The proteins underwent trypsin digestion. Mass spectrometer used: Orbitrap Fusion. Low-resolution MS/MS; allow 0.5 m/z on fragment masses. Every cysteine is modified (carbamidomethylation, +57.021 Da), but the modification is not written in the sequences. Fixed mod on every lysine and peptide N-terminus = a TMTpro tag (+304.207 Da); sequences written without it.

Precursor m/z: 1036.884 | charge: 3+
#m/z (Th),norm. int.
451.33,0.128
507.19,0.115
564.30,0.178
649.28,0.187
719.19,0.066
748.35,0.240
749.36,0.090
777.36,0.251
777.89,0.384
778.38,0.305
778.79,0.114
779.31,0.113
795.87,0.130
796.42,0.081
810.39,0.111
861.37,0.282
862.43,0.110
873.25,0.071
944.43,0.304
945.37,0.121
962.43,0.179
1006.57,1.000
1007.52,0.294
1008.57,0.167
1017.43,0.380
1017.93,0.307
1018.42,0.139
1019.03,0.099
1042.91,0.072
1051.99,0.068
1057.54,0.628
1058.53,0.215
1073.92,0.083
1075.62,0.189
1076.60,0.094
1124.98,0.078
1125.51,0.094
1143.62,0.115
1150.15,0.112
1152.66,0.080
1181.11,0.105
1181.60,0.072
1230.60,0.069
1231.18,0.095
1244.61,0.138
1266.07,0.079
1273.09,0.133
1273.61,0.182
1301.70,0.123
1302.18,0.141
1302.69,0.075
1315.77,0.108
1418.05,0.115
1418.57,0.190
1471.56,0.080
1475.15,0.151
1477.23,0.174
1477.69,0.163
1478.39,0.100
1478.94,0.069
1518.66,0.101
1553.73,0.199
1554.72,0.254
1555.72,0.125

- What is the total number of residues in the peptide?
  The peptide is 23 residues long.

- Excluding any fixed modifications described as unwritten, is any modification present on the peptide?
  Modifications to report: none.

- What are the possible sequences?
  SDAAVLTIPACDFQATHPVMDLK
Estimated confidence: 0.99

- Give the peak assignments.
  y1 451.33
y2 564.30
y4 810.39
y6 1006.57
y7 1143.62
y8 1244.61
y9 1315.77
y11^2 795.87
y15^2 1017.43
y16^2 1073.92
y17^2 1124.98
y18^2 1181.11
y19^2 1230.60
y20^2 1266.07
y21^2 1302.18
b2 507.19
b4 649.28
b5 748.35
b6 861.37
b7 962.43
b8 1075.62
b12 1518.66
b17^2 1051.99
b19^2 1150.15
b21^2 1273.61
b7-18 944.43
b8-18 1057.54
b17-18^2 1042.91
b5 M+1 749.36
b6 M+1 862.43
b7-18 M+1 945.37
y6 M+1 1007.52
b8-18 M+1 1058.53
b8 M+1 1076.60

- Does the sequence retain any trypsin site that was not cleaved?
  The peptide contains none.

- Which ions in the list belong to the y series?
  y1, y2, y4, y6, y7, y8, y9, y11, y15, y16, y17, y18, y19, y20 and y21.

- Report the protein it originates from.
  Interleukin-6 receptor subunit beta (IL6ST, F7FXB6), residues 433 to 455; number of other genes with the same peptide: 1.